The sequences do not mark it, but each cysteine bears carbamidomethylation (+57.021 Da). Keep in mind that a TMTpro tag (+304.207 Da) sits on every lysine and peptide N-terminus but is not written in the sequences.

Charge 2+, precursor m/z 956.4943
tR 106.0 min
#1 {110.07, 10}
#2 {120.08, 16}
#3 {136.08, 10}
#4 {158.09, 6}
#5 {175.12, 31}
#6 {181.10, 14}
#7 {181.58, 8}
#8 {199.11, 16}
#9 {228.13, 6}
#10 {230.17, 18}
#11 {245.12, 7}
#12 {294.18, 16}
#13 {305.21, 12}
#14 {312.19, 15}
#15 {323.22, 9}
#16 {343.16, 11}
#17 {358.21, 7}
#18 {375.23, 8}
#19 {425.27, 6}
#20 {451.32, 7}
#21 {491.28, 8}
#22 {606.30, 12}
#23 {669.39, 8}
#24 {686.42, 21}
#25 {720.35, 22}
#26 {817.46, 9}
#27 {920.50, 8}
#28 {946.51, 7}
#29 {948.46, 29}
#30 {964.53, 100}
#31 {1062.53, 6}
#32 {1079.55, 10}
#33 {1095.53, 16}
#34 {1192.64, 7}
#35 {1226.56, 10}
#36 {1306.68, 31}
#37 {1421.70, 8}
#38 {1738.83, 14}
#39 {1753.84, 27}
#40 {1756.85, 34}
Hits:
1. GEDNIDFMPTILSR | confident
Calculated monoisotopic mass: 1910.9733 Da; Mass error: +0.4 ppm; Matched intensity: 76%; Bond coverage: 9 of 13; Protein match: DNA replication licensing factor MCM5 (Mcm5, P49718); Protein positions: 500-513
Peak identities:
#1 {110.07, 10} [none]
#2 {120.08, 16} [immonium F]
#3 {136.08, 10} [none]
#4 {158.09, 6} [y1-17]
#5 {175.12, 31} [y1]
#6 {181.10, 14} [internal PT-18]
#7 {181.58, 8} [none]
#8 {199.11, 16} [internal PT]
#9 {228.13, 6} [internal NI]
#10 {230.17, 18} [none]
#11 {245.12, 7} [y2-17]
#12 {294.18, 16} [internal PTI-18]
#13 {305.21, 12} [cleaved tag]
#14 {312.19, 15} [internal PTI]
#15 {323.22, 9} [none]
#16 {343.16, 11} [internal DNI]
#17 {358.21, 7} [y3-17]
#18 {375.23, 8} [y3]
#19 {425.27, 6} [internal PTIL]
#20 {451.32, 7} [none]
#21 {491.28, 8} [b2]
#22 {606.30, 12} [b3]
#23 {669.39, 8} [y6-17]
#24 {686.42, 21} [y6]
#25 {720.35, 22} [b4]
#26 {817.46, 9} [y7]
#27 {920.50, 8} [none]
#28 {946.51, 7} [y8-18]
#29 {948.46, 29} [b6]
#30 {964.53, 100} [y8]
#31 {1062.53, 6} [y9-17]
#32 {1079.55, 10} [y9]
#33 {1095.53, 16} [b7]
#34 {1192.64, 7} [y10]
#35 {1226.56, 10} [b8]
#36 {1306.68, 31} [y11]
#37 {1421.70, 8} [y12]
#38 {1738.83, 14} [none]
#39 {1753.84, 27} [none]
#40 {1756.85, 34} [none]

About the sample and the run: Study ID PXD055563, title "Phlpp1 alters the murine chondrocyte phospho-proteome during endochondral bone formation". The sample under study is from Mus musculus. Conditions of this sample: material: chondrocytes; extract: total protein (unenriched); fraction: 12. Proteins were digested with trypsin. MS used: Orbitrap Fusion Lumos.